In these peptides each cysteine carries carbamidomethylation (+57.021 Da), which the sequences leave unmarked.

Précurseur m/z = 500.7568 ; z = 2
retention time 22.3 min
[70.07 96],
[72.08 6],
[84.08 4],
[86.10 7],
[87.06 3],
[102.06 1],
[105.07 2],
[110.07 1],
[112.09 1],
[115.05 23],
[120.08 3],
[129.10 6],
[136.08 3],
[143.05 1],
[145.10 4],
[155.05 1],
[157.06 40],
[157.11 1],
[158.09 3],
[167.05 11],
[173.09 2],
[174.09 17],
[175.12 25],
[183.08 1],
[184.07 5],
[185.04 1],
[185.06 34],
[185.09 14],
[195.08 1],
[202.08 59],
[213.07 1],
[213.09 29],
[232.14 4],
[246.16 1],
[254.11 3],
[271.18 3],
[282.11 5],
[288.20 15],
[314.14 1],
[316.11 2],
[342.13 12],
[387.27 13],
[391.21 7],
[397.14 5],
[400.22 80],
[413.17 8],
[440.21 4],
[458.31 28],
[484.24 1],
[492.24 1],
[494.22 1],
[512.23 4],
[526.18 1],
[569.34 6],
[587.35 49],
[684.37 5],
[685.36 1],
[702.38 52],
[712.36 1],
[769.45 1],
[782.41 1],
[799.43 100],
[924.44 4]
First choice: SNPDEAVIR (confidence 0.99)
Modified residues: none; Chemical formula: C41H69N13O16; Monoisotopic mass: 999.4985 Da; Mass error: +0.5 ppm; Share of listed intensity explained: 84%; Protein match: ornithine decarboxylase (Pden_2321, A1B4G8)
Fragment ions:
[70.07 96] P immonium,
[72.08 6] V immonium,
[84.08 4] unassigned,
[86.10 7] L/I immonium,
[87.06 3] N immonium,
[102.06 1] E immonium,
[105.07 2] unassigned,
[110.07 1] unassigned,
[112.09 1] R-NH3 immonium,
[115.05 23] unassigned,
[120.08 3] unassigned,
[129.10 6] unassigned,
[136.08 3] unassigned,
[143.05 1] unassigned,
[145.10 4] unassigned,
[155.05 1] unassigned,
[157.06 40] unassigned,
[157.11 1] y1-H2O,
[158.09 3] y1-NH3,
[167.05 11] unassigned,
[173.09 2] unassigned,
[174.09 17] a2,
[175.12 25] y1,
[183.08 1] unassigned,
[184.07 5] b2-H2O,
[185.04 1] unassigned,
[185.06 34] b2-NH3,
[185.09 14] internal PD-CO,
[195.08 1] unassigned,
[202.08 59] b2,
[213.07 1] unassigned,
[213.09 29] internal PD,
[232.14 4] unassigned,
[246.16 1] unassigned,
[254.11 3] unassigned,
[271.18 3] y2-NH3,
[282.11 5] b3-NH3,
[288.20 15] y2,
[314.14 1] unassigned,
[316.11 2] internal DEA,
[342.13 12] internal PDE,
[387.27 13] y3,
[391.21 7] y7-H2O^2,
[397.14 5] b4-NH3,
[400.22 80] y7^2,
[413.17 8] internal PDEA,
[440.21 4] unassigned,
[458.31 28] y4,
[484.24 1] unassigned,
[492.24 1] precursor-NH3^2,
[494.22 1] unassigned,
[512.23 4] internal PDEAV,
[526.18 1] b5-NH3,
[569.34 6] y5-H2O,
[587.35 49] y5,
[684.37 5] y6-H2O,
[685.36 1] y6-NH3,
[702.38 52] y6,
[712.36 1] unassigned,
[769.45 1] unassigned,
[782.41 1] y7-NH3,
[799.43 100] y7,
[924.44 4] unassigned

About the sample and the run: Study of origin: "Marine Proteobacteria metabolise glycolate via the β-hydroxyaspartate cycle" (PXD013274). The sample analysed here came from Paracoccus denitrificans PD1222. The sample: strain: PD1222; material: cells; time: mid-exponential phase; extract: SDS lysate, tryptic peptides (SP3). Digestion: trypsin. For these measurements the instrument was Q Exactive.